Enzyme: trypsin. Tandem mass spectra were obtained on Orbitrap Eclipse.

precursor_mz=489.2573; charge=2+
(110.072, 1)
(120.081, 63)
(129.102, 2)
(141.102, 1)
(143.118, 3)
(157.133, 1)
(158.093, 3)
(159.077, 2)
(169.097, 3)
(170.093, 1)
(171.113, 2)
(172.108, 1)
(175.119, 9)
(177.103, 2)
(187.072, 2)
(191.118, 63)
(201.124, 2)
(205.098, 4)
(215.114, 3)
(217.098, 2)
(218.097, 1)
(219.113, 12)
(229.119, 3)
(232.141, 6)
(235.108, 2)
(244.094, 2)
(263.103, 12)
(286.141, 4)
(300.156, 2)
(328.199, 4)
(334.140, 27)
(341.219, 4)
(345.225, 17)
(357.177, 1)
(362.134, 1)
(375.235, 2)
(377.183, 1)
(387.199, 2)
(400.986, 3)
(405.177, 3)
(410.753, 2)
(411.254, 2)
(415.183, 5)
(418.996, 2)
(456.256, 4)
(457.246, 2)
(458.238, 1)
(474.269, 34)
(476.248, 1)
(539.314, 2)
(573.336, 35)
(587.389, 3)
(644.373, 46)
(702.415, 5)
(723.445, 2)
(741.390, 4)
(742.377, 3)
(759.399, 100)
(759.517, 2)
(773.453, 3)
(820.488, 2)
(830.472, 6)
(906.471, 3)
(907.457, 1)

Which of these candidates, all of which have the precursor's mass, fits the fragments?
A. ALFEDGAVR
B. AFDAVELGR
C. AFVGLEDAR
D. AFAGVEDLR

B, that is, AFDAVELGR.

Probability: 99%
Peak labels: 175.119 is y1; 232.141 is y2; 345.225 is y3; 474.269 is y4; 573.336 is y5; 644.373 is y6; 759.399 is y7; 906.471 is y8; 219.113 is b2; 334.140 is b3; 405.177 is b4; 158.093 is y1-NH3; 215.114 is y2-NH3; 328.199 is y3-NH3; 456.256 is y4-H2O; 457.246 is y4-NH3; 741.390 is y7-H2O; 742.377 is y7-NH3; 191.118 is a2; 377.183 is a4; 143.118 is int AV-CO; 159.077 is int DA-CO; 171.113 is int AV; 187.072 is int DA; 201.124 is int VE-CO; 229.119 is int VE; 235.108 is int FD-CO; 263.103 is int FD; 286.141 is int DAV; 300.156 is int AVE; 415.183 is int DAVE; 120.081 is F immonium
Likely also present: FGADIVVTR, charge 2, m/z 489.28; its peaks: 205.098 is b2; 375.235 is y3; 587.389 is y5; 702.415 is y6; 773.453 is y7; 830.472 is y8